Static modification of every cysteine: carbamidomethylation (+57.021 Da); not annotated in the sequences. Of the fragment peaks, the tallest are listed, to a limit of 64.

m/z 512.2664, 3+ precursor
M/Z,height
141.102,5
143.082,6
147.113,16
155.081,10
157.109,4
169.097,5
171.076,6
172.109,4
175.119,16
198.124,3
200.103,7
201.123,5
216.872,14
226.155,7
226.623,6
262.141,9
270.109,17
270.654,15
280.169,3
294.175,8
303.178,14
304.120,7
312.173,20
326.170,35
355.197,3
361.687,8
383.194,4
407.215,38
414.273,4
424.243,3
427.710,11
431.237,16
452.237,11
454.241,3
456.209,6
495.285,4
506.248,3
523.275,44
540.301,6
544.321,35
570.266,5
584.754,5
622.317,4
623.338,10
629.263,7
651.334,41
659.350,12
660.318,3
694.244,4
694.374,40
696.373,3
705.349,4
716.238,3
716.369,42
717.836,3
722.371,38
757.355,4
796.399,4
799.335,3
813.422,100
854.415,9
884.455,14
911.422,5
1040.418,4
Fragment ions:
- 175.119: y1
- 303.178: y3
- 431.237: y4
- 544.321: y5
- 659.350: y6
- 716.369: y7
- 813.422: y8
- 407.215: y8(2+)
- 884.455: y9
- 452.237: b4
- 226.623: b4(2+)
- 523.275: b5
- 262.141: b5(2+)
- 651.334: b6
- 326.170: b6(2+)
- 722.371: b7
- 361.687: b7(2+)
- 157.109: y1-H2O
- 796.399: y8-NH3
- 506.248: b5-NH3
- 705.349: b7-NH3
- 424.243: a4
- 623.338: a6
- 694.374: a7
- 141.102: AP-CO internal
- 143.082: AA internal
- 155.081: PG internal
- 169.097: AP internal
- 172.109: AQ-CO internal
- 200.103: AQ internal
- 270.109: PGD internal
- 383.194: PGDL internal
Possible sequences:
  RHSAAQAPGDLQGAR	secure
Molecular formula: C62H103N25O21 | Theoretical neutral mass: 1533.7760 Da | Matched intensity: 75% | Organism: Bos taurus | Neutral mass: 1533.777 Da

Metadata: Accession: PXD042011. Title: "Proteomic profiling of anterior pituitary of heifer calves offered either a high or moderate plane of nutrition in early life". The sample derives from Bos taurus. Experimental condition: material: anterior pituitary; time: 21 weeks of age. The proteins had been digested by trypsin. The peptide ions were fragmented by HCD; the mass spectrometer was Q Exactive HF.